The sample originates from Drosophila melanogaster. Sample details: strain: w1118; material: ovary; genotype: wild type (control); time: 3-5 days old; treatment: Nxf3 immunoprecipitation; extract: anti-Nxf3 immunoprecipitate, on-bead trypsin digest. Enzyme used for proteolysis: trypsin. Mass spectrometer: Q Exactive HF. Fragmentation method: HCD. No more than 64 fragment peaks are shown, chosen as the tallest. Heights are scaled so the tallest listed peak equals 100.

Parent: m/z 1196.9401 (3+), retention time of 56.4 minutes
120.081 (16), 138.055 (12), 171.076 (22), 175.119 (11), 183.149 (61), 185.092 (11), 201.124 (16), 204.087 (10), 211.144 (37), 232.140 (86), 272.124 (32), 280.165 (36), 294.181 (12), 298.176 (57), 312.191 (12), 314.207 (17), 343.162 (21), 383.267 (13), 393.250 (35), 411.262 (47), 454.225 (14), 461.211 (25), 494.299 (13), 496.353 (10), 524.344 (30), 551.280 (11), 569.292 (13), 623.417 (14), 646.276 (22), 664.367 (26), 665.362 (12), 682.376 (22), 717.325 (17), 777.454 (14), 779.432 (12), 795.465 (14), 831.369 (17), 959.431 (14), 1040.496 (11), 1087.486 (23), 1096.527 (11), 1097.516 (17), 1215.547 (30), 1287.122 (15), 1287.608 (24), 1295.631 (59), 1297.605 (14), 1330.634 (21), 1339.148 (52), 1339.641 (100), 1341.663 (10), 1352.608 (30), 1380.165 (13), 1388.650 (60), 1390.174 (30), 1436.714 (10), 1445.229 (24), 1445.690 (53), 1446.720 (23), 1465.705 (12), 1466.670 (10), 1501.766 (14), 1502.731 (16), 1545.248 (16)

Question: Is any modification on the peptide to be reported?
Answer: Yes, report deamidation on N32.

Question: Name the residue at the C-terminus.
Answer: Arginine, i.e. R.

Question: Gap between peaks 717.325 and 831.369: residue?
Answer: gap=114.044; residue=asparagine (N); residue mass=114.043

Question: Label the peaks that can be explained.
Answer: 175.119 is y1 +R | 232.140 is y2 +G | 461.211 is y5 +GGN[Deamidated] | 717.325 is y8 +AGQ | 831.369 is y9 +N | 959.431 is y10 +Q | 1087.486 is y11 +Q | 1215.547 is y12 +Q | 1352.608 is y13 +H | 1465.705 is y14 +L | 1096.527 is y20++ | 1295.631 is y24++ | 1339.148 is y25++ +S | 1388.650 is y26++ +V | 1445.229 is y27++ +I | 1501.766 is y28++ +L | 1545.248 is y29++ +S | 1287.122 is y24-NH3++ | 1330.634 is y25-NH3++ | 1380.165 is y26-NH3++ | 1436.714 is y27-NH3++ | 171.076 is b2-H2O | 272.124 is b3-H2O | 569.292 is b6-H2O | 682.376 is b7-H2O | 795.465 is b8-H2O | 183.149 is int(PI-CO) | 185.092 is int(SP) | 201.124 is int(IS) | 211.144 is int(PI) | 280.165 is int(PIS-H2O) | 294.181 is int(TPI-H2O) | 298.176 is int(PIS) | 312.191 is int(TPI) | 314.207 is int(ISL) | 411.262 is int(PISL) | 524.344 is int(PISLI) | 623.417 is int(PISLIV) | 1339.641 is y25++ iso1

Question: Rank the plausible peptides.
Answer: STTPISLIVSPTAELTQQQQLHQQQNAGQGGN[Deamidated]GR
P(correct): 0.98

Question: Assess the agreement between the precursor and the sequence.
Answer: That is an error of +1.6 ppm, since the calculated m/z is 1196.9382.

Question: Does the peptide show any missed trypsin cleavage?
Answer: Zero missed sites.

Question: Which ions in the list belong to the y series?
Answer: y1, y2, y5, y8, y9, y10, y11, y12, y13, y14, y20, y24, y25, y26, y27, y28 and y29.